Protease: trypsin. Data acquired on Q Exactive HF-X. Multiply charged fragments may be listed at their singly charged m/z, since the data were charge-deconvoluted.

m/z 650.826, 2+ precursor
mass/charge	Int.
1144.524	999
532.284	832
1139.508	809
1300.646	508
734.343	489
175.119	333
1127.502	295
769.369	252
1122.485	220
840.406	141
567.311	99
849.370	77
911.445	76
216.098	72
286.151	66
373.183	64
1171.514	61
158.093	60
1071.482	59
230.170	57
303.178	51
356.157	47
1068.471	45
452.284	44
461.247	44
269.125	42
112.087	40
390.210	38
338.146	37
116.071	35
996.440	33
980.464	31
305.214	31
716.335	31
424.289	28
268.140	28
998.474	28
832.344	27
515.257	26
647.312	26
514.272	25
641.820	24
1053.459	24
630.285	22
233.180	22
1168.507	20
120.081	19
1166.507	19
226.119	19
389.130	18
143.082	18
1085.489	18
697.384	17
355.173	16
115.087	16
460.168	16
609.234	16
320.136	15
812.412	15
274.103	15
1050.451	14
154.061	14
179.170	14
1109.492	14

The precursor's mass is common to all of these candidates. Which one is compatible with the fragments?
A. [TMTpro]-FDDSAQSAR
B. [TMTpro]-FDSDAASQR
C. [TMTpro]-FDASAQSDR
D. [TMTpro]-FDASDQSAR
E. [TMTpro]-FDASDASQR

[TMTpro]-FDSDAASQR, candidate B. The matched b and y ions number 9 for A, 14 for B, 5 for C, 7 for D and 11 for E.

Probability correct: 0.99
What each peak is: 112.087 imm(R-NH3), 115.087 internal AA-CO, 120.081 imm(F), 143.082 internal AA, 158.093 y1-NH3, 175.119 y1, 216.098 internal SQ, 274.103 internal SDA, 286.151 y2-NH3, 303.178 y2, 305.214 tag ion, 373.183 y3-NH3, 389.130 internal DSDA, 390.210 y3, 424.289 a1, 452.284 b1, 461.247 y4, 514.272 y5-H2O, 515.257 y5-NH3, 532.284 y5, 567.311 b2, 630.285 y6-NH3, 641.820 p-H2O 2+, 647.312 y6, 716.335 y7-H2O, 734.343 y7, 769.369 b4, 812.412 a5, 832.344 y8-NH3, 840.406 b5, 849.370 y8, 911.445 b6, 980.464 b7-H2O, 998.474 b7, 1300.646 p